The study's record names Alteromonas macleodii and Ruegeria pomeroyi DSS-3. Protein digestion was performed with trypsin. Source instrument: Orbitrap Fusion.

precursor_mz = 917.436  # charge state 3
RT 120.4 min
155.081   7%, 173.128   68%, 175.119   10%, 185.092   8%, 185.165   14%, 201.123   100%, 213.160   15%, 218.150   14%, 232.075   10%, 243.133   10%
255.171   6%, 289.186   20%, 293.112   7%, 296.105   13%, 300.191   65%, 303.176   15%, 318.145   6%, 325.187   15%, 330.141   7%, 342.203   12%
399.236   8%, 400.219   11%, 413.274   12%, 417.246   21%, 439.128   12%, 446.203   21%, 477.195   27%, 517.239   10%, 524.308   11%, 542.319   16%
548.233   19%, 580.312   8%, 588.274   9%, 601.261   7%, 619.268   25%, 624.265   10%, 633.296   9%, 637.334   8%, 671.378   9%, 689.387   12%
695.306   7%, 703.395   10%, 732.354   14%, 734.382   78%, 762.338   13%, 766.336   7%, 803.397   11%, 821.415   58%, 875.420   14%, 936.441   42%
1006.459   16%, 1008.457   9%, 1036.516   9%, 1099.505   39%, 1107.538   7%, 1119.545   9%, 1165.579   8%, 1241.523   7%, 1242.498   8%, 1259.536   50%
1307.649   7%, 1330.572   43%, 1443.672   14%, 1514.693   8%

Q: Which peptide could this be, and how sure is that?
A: TVVIEFPSYEAALAC(cam)YDSPGYQAAK
Match confidence: 0.99
Lower-ranked matches: nothing close

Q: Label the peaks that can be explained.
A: int. PG at 155.081; a(2) at 173.128; int. PS at 185.092; int. VI-CO at 185.165; b(2) at 201.123; int. VI at 213.160; y(2) at 218.150; int. AC(cam) at 232.075; int. IE at 243.133; y(3) at 289.186; int. YE at 293.112; b(3) at 300.191; int. PGY at 318.145; int. VIE at 342.203; y(4)-H2O at 399.236; y(4)-NH3 at 400.219; b(4) at 413.274; y(4) at 417.246; int. C(cam)YD at 439.128; int. PGYQ at 446.203; int. PSYE at 477.195; int. PGYQA at 517.239; b(5)-H2O at 524.308; b(5) at 542.319; int. PSYEA at 548.233; y(5) at 580.312; int. PGYQAA at 588.274; int. PSYEAA at 619.268; y(6) at 637.334; b(6)-H2O at 671.378; b(6) at 689.387; y(7) at 734.382; y(8)-H2O at 803.397; y(8) at 821.415; y(9) at 936.441; y(10) at 1099.505; b(10) at 1165.579; y(11)-H2O at 1241.523; y(11)-NH3 at 1242.498; y(11) at 1259.536; b(12) at 1307.649; y(12) at 1330.572; y(14) at 1514.693

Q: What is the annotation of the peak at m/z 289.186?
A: Assignment for m/z 289.186: y(3), i.e. the last 3 residues (AAK), charge 1+.

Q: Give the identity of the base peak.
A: The annotation at m/z 201.123 is b(2), which stands for the first 2 residues (TV), charge 1+.